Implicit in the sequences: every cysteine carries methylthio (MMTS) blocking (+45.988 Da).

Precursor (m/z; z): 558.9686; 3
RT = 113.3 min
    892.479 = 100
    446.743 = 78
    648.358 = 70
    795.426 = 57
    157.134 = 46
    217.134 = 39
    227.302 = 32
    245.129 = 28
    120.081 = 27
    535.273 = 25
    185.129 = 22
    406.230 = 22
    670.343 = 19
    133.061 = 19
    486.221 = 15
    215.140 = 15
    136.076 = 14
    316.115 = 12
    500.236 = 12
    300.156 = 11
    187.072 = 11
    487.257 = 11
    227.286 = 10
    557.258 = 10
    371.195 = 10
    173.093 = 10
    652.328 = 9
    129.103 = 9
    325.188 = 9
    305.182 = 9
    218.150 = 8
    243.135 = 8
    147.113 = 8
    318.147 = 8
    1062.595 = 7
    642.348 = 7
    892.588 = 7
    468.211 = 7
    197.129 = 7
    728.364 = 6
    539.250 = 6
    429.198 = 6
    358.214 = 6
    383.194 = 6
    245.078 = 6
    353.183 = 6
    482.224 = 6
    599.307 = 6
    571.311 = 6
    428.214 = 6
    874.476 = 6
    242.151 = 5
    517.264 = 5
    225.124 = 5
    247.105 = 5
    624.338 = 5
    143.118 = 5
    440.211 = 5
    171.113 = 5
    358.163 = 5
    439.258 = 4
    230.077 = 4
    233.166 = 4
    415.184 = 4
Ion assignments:
y8	892.479
y8^2	446.743
y6	648.358
y7	795.426
a2	157.134
PF-28 internal	217.134
PF internal	245.129
imm(F)	120.081
y5	535.273
b2	185.129
y4	406.230
b7	670.343
EL-28 internal	215.140
ADE internal	316.115
b5	500.236
LAD internal	300.156
AD internal	187.072
PFLE internal	487.257
b4	371.195
b7-18	652.328
y1-18	129.103
y3	305.182
y2	218.150
EL internal	243.135
y1	147.113
y10	1062.595
a7	642.348
LADE internal	429.198
IPF internal	358.214
DE internal	245.078
b4-18	353.183
b5-18	482.224
y8-18	874.476
y5-18	517.264
EL-18 internal	225.124
LG-28 internal	143.118
LG internal	171.113
DEL internal	358.163
DELG internal	415.184
Best hit: ALADELGIPFLETSAK
Reliability: near certain, 99%
Also possible: n/a
Elemental formula: C76H123N17O25
Theoretical neutral mass: 1673.8876 Da
Precursor mass error: -2.2 ppm
Bond coverage: 13 of 15
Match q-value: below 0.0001
Species: Arabidopsis thaliana
Measured neutral mass: 1673.884 Da
Order not shown by the fragments: A1-L2, A3-D4

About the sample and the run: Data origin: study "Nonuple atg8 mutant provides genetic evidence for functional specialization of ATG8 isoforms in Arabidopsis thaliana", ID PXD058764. Sample: Arabidopsis thaliana. The sample: strain: Col-0; material: seedlings, 7-day-old; extract: streptavidin pull-down of biotinylated proteins, on-bead trypsin digest. Proteolytic enzyme: trypsin. Data were collected with HCD fragmentation on Orbitrap Exploris 480.